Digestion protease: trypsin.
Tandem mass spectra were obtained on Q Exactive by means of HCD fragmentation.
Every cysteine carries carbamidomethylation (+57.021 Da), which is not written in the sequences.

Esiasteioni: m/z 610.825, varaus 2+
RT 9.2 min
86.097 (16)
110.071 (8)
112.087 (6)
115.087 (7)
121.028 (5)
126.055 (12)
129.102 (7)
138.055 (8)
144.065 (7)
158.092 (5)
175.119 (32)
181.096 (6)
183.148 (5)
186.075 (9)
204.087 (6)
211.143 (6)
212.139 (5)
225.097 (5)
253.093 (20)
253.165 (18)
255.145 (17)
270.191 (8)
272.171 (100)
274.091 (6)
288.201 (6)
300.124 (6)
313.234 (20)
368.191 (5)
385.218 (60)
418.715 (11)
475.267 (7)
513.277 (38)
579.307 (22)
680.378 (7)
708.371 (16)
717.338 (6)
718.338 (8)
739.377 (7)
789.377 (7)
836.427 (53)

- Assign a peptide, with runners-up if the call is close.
  LRDPPEPGSPR (0.99)

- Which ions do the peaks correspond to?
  [(86.097, "immonium L/I"), (112.087, "immonium R-NH3"), (158.092, "y1-NH3"), (175.119, "y1"), (253.165, "b2-NH3"), (255.145, "y2-NH3"), (270.191, "b2"), (272.171, "y2"), (368.191, "b3-NH3"), (385.218, "b3"), (418.715, "y8 2+"), (513.277, "y5"), (708.371, "b6"), (739.377, "y7"), (836.427, "y8")]